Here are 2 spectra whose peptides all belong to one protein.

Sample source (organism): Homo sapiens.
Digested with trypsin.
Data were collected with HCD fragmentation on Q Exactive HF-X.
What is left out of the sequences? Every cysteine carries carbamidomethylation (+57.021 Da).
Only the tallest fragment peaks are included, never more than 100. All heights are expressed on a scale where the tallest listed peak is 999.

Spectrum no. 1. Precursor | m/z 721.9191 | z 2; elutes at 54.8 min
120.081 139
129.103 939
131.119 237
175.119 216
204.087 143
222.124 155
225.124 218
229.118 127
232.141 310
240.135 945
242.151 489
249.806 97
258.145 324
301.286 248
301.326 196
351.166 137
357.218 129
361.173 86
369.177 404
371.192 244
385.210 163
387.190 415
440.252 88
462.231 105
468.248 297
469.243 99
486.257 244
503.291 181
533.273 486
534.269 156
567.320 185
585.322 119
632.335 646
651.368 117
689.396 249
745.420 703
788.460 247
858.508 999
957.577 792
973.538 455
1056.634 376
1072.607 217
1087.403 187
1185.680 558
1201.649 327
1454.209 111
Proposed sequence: EKEVVLLVATEGR, near certain, 99%
Annotated peaks: y1 at 175.119, internal-EV at 229.118, y2 at 232.141, b2-H2O at 240.135, b2 at 258.145, b3-H2O at 369.177, b3 at 387.190, y4 at 462.231, b4-H2O at 468.248, b4 at 486.257, y5 at 533.273, b5-H2O at 567.320, b5 at 585.322, y6 at 632.335, y7 at 745.420, y8 at 858.508, y9 at 957.577, y10 at 1056.634, y11 at 1185.680
Likely co-fragmented peptide: LQEVGQVSVSLQR, 2+, precursor 721.91. Ions: b2 at 242.151, b3 at 371.192, y4 at 503.291, y6 at 689.396, y7 at 788.460, y9 at 973.538, y10 at 1072.607, y11 at 1201.649

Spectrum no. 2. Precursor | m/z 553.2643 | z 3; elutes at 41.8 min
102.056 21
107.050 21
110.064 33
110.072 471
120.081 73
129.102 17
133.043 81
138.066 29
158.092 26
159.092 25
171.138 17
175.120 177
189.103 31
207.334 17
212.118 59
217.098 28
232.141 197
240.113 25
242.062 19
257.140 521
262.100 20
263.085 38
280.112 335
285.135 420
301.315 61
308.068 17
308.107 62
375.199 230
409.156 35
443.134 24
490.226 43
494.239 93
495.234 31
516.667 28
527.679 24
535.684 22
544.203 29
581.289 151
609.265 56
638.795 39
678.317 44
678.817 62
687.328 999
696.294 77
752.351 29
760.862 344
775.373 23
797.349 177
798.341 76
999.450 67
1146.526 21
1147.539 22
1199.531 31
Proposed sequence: HFPDRETWVDAER, near certain, 99%
Annotated peaks: immonium E at 102.056, immonium H at 110.072, immonium F at 120.081, y1-NH3 at 158.092, immonium W at 159.092, y1 at 175.120, a2 at 257.140, b2 at 285.135, y3 at 375.199, y4 at 490.226, y9++ at 581.289, y10++ at 638.795, y11-H2O++ at 678.317, y11-NH3++ at 678.817, y11++ at 687.328, y12-NH3++ at 752.351, y12++ at 760.862, y6 at 775.373

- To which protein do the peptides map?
  Aggrecan core protein (ACAN, P16112).